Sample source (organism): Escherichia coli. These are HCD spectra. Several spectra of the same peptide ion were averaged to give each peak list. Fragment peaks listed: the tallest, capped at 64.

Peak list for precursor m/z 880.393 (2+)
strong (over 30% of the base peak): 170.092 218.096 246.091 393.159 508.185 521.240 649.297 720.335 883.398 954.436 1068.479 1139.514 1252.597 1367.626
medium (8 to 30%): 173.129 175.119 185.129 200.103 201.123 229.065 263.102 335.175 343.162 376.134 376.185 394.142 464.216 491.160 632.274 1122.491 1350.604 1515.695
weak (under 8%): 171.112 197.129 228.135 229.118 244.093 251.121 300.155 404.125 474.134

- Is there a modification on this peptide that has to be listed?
  Negative.

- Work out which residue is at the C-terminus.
  Lysine, symbol K.

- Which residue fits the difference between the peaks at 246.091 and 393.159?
  A gap of 147.068 fits phenylalanine (F), residue mass 147.068.

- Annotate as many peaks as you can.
  185.129	int. LA
200.103	int. AQ
201.123	int. DL-CO
218.096	a2
229.065	b2-NH3
229.118	int. DL
244.093	int. GEG
246.091	b2
263.102	int. FD
300.155	int. DLA
335.175	y3
376.134	b3-NH3
376.185	int. FDL
393.159	b3
394.142	int. MFD
464.216	y4
491.160	b4-NH3
508.185	b4
521.240	y5
632.274	y6-NH3
649.297	y6
720.335	y7
883.398	y8
954.436	y9
1068.479	y10
1122.491	y11-NH3
1139.514	y11
1252.597	y12
1350.604	y13-NH3
1367.626	y13

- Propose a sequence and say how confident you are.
  #1 NMFDLANAYAQGEGMK, probability 0.99

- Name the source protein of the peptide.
  Isocitrate lyase (aceA, P0A9G6), residues 361 to 376.

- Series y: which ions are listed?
  y3, y4, y5, y6, y7, y8, y9, y10, y11, y12 and y13.

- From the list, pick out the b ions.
  b2, b3 and b4.

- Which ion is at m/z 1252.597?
  That's y12 at m/z 1252.597, in other words the last 12 residues (LANAYAQGEGMK), charge 1+.